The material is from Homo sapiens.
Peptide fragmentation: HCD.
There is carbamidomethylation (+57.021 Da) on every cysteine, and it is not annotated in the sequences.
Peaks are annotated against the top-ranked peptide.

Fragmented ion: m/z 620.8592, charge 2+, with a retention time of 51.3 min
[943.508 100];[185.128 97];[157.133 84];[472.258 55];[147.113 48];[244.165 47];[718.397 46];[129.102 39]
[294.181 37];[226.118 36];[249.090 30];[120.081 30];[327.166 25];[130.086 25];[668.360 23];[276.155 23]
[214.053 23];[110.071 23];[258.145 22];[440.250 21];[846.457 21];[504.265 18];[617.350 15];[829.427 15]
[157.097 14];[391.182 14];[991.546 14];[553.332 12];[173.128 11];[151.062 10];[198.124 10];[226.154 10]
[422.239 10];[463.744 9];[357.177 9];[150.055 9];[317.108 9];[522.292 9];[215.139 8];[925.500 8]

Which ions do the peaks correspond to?
y1 147.113
y2 276.155
y3 391.182
y4 504.265
y5 617.350
y6 718.397
y7 846.457
y8 943.508
y8 2+ 472.258
b2 185.128
y1-H2O 129.102
y1-NH3 130.086
y2-H2O 258.145
y7-NH3 829.427
y8-H2O 925.500
y8-NH3 2+ 463.744
a2 157.133
PQ-CO internal 198.124
TL internal 215.139
PQ internal 226.118
PQT internal 327.166
LPQT internal 440.250
PQTLL internal 553.332
PQTLLD internal 668.360

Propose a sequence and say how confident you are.
ALLPQTLLDQ(deam)K (very strong)

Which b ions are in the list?
b2.